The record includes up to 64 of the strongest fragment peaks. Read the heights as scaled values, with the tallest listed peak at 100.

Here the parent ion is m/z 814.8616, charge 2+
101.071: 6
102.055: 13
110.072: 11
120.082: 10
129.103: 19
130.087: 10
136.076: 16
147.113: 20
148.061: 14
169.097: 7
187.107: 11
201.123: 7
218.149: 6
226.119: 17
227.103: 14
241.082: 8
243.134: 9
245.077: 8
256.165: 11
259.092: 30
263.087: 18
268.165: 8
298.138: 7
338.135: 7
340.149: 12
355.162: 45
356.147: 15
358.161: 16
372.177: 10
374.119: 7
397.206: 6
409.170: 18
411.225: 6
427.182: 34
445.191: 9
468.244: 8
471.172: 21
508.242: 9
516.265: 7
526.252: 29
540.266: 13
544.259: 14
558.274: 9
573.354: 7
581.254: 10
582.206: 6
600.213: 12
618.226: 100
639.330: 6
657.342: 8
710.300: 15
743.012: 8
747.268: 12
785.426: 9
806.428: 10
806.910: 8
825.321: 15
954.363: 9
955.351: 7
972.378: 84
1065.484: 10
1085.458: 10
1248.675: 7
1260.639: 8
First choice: EEVSVLPQEPEEDE 0.99
Molecular formula: C68H105N15O31
Precursor error: -0.9 ppm
Matched intensity: 69%
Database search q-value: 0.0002
Source protein: Inactive dipeptidyl peptidase 10 (Dpp10, Q6NXK7)
Organism: Mus musculus
Precursor neutral mass: 1627.709 Da
Order not fixed by the main ion series: P7-Q8, P10-E12
Assignments: 148.061 y1+, 263.087 y2+, 618.226 y5+, 747.268 y6+, 972.378 y8+, 1085.458 y9+, 259.092 b2+, 358.161 b3+, 445.191 b4+, 544.259 b5+, 657.342 b6+, 245.077 y2-H2O+, 374.119 y3-H2O+, 600.213 y5-H2O+, 954.363 y8-H2O+, 955.351 y8-NH3+, 241.082 b2-H2O+, 340.149 b3-H2O+, 427.182 b4-H2O+, 526.252 b5-H2O+, 639.330 b6-H2O+, 102.055 a1+, 516.265 a5+, 169.097 internal-VS-H2O, 187.107 internal-VS, 226.119 internal-PQ, 227.103 internal-EP, 338.135 internal-EPE-H2O, 355.162 internal-PQE, 356.147 internal-EPE, 468.244 internal-LPQE, 471.172 internal-PEED, 581.254 internal-PQEPE, 710.300 internal-PQEPEE, 101.071 imm Q

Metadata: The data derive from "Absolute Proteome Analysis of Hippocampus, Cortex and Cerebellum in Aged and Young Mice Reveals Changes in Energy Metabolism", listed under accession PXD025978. Species of origin: Mus musculus. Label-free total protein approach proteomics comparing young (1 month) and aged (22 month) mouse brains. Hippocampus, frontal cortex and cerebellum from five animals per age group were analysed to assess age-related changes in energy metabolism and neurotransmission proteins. Experimental condition: strain: C57BL/10J; extract: SDS lysate, MED FASP LysC and trypsin digest. Proteins were subjected to digestion with trypsin. Spectra from Q Exactive HF, fragmentation method HCD.